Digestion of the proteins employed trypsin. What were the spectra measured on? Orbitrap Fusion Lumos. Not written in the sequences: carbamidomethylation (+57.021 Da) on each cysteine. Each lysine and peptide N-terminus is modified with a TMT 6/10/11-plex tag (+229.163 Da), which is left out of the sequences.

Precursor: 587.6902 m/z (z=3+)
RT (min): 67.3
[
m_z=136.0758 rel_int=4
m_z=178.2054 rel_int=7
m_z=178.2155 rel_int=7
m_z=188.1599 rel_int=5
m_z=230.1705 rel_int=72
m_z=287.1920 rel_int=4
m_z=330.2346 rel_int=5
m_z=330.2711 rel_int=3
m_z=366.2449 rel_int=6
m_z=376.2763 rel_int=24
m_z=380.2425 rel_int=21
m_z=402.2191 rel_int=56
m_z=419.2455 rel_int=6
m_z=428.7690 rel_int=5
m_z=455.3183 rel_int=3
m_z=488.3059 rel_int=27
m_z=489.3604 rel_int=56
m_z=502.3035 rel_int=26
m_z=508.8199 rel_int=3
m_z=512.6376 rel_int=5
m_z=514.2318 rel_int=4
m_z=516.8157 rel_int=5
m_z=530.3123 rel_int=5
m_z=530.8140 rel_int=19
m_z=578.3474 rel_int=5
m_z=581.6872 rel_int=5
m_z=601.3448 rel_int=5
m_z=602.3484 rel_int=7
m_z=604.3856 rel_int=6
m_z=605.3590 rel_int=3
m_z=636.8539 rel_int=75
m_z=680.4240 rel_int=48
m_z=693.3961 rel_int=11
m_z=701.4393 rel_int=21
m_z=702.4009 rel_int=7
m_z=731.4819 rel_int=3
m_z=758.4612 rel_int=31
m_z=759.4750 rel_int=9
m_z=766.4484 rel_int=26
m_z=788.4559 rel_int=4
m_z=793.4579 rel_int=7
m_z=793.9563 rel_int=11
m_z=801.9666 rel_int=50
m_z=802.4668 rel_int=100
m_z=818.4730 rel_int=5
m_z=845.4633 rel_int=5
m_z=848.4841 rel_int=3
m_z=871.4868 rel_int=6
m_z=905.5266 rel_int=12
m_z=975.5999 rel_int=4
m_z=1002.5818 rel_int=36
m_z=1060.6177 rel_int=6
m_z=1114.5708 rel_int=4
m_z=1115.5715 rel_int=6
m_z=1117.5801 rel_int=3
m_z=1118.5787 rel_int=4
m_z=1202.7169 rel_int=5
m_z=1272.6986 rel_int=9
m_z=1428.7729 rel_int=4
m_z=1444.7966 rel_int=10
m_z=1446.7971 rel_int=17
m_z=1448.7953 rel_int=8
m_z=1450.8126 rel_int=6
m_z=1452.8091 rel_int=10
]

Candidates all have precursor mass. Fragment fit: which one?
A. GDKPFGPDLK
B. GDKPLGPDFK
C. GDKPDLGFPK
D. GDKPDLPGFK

Answer: A
The counts of b and y ions that match are 19 for A, 10 for B, 10 for C and 10 for D.

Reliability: very strong
Fragment ions:
- 230.1705: intact tag
- 287.1920: b1
- 376.2763: y1
- 380.2425: b3^2
- 402.2191: b2
- 428.7690: b4^2
- 455.3183: int. KP
- 489.3604: y2
- 502.3035: b5^2
- 514.2318: int. PFGPD
- 530.8140: b6^2
- 581.6872: p-18^3
- 604.3856: y3
- 636.8539: b8^2
- 680.4240: y8^2
- 693.3961: b9^2
- 701.4393: y4
- 731.4819: a3
- 758.4612: y5
- 759.4750: b3
- 905.5266: y6
- 1002.5818: y7
- 1060.6177: b6
- 1272.6986: b8